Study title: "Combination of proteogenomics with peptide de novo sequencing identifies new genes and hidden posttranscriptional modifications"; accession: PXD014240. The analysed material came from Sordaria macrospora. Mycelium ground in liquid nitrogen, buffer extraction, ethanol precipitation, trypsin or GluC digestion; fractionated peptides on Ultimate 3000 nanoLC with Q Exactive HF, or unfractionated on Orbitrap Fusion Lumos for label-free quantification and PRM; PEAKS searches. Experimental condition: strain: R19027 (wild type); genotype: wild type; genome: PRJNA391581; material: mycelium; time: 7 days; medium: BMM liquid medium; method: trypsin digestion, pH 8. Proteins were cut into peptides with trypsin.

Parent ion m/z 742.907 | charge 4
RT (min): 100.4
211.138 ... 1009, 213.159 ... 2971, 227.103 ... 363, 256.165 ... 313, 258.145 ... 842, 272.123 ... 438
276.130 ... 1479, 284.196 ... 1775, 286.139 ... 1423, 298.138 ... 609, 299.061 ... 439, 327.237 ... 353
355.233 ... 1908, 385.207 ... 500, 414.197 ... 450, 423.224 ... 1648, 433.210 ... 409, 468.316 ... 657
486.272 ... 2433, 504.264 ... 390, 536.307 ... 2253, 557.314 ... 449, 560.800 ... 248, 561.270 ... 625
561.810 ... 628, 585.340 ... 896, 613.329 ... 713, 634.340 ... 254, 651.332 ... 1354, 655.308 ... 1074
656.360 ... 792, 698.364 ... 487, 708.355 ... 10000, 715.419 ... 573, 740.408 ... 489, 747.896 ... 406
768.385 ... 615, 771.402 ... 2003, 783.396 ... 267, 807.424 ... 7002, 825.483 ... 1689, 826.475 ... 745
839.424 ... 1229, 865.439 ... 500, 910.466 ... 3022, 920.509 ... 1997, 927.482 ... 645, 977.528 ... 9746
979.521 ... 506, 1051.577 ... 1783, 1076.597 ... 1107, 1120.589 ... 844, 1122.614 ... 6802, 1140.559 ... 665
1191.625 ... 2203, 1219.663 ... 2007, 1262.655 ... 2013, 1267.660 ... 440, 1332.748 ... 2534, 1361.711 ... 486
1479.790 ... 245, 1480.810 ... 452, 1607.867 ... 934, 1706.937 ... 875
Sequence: VIAAINKDPEAPIFQVADVGLVGDLFEK [near certain, 99%]
Mods: none
Intensity explained: 77%
Bonds covered: 21 of 27
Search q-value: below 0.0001
From protein: Probable electron transfer flavoprotein subunit alpha (SMACR_01843, A0A8S9A3W1)
Position in protein: 311-338
Assignments: 213.16 [b2] | 227.10 [int(PE)] | 256.17 [int(IAA)] | 258.15 [y2-H2O] | 272.12 [int(DVG)] | 284.20 [b3] | 286.14 [int(VAD)] | 298.14 [int(PEA)] | 327.24 [a4] | 355.23 [b4] | 385.21 [int(VADV)] | 414.20 [int(QVAD)] | 423.22 [y3] | 433.21 [int(GDLF)] | 468.32 [b5] | 486.27 [int(PIFQ)] | 536.31 [y4] | 561.81 [b11²⁺] | 585.34 [int(PIFQV)] | 651.33 [y5] | 708.36 [y6] | 740.41 [b14²⁺] | 807.42 [y7] | 825.48 [b8] | 920.51 [y8] | 977.53 [y9] | 1051.58 [b10] | 1076.60 [y10] | 1122.61 [b11] | 1191.63 [y11] | 1219.66 [b12] | 1262.66 [y12] | 1332.75 [b13] | 1607.87 [b15] | 1706.94 [b16]